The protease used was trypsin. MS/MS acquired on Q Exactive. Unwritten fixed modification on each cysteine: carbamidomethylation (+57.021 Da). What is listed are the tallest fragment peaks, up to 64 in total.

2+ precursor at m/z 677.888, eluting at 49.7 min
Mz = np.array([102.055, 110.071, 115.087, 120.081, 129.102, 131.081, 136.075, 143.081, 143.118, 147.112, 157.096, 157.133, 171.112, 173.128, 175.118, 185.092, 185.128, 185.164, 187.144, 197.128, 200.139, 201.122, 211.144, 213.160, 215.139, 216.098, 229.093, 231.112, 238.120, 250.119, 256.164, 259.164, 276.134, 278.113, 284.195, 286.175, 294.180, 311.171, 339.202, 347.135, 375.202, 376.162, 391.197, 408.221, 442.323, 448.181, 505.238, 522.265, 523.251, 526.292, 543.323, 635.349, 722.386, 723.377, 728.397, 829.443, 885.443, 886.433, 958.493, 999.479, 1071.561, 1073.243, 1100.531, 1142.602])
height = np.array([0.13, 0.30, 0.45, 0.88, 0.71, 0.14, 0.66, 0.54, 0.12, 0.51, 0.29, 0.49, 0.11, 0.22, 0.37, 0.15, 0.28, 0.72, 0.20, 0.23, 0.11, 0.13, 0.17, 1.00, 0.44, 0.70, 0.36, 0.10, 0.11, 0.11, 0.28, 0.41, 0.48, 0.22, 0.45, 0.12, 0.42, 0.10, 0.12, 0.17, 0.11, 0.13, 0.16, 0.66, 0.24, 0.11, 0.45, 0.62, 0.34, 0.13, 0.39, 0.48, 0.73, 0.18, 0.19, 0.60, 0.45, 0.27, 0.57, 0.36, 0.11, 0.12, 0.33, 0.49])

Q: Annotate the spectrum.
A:
213.160	b2
185.164	a2
829.443	y8
958.493	y9
1142.602	y11
284.195	b3
543.323	y5
175.118	y1
728.397	y7
102.055	immonium E
526.292	y5-NH3
1071.561	y10

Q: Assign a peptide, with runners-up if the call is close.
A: VLALETANPSAIR
Assignment confidence: 99%
Alternatives: -
Likely interfering peptide: AAITNYSINNFK, charge 2, m/z 678.35; its peaks: b2 143.081, y1 147.112, b3 256.164, y2 294.180, y3 408.221, y4 522.265, y5 635.349, y7 885.443, y8 999.479, y9 1100.531